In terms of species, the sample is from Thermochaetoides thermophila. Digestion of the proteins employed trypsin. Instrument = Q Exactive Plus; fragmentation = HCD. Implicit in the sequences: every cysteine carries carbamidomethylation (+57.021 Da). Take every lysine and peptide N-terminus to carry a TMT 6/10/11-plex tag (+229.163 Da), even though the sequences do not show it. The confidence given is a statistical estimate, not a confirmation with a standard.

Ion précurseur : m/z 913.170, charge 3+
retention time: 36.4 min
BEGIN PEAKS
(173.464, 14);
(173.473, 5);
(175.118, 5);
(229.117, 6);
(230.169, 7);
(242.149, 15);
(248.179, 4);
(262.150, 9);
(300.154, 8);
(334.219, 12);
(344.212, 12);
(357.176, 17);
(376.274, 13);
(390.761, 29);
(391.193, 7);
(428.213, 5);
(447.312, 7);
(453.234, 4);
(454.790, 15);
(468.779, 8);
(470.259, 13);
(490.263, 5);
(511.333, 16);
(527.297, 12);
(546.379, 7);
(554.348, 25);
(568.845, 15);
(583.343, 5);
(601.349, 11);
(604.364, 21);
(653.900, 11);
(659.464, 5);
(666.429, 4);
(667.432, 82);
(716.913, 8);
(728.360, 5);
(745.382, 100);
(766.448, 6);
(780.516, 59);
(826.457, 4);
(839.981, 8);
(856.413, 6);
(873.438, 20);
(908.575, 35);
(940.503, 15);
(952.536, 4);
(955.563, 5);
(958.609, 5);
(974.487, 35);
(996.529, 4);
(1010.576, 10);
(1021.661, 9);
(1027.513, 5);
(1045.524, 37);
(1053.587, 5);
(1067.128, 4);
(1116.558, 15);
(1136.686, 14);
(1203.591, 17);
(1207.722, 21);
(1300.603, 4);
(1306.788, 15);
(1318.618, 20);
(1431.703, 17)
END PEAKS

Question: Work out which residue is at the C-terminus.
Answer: Arginine [R].

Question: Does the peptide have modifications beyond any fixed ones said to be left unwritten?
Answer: No, nothing to report.

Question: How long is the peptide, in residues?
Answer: Residue count: 24.

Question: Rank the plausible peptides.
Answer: NPLLLQLDAVLDSAATQPGTVESR
Est. probability: 99%

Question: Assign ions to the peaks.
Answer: y1 = 175.118, int. LD = 229.117, tag ion = 230.169, int. LQ = 242.149, y2 = 262.150, int. LDA = 300.154, b1 = 344.212, int. QLD = 357.176, y3 = 391.193, int. QLDA = 428.213, int. LQLD = 470.259, y4 = 490.263, b3 = 554.348, b4 = 667.432, y7-NH3 = 728.360, y7 = 745.382, b5 = 780.516, y8-NH3 = 856.413, y8 = 873.438, b6 = 908.575, y9 = 974.487, b7 = 1021.661, y10-H2O = 1027.513, y10 = 1045.524, y11 = 1116.558, b8 = 1136.686, y12 = 1203.591, b9 = 1207.722, y13-H2O = 1300.603, b10 = 1306.788, y13 = 1318.618, y14 = 1431.703

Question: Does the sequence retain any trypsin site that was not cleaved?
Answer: Zero missed sites.

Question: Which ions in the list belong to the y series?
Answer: y1, y2, y3, y4, y7, y8, y9, y10, y11, y12, y13 and y14.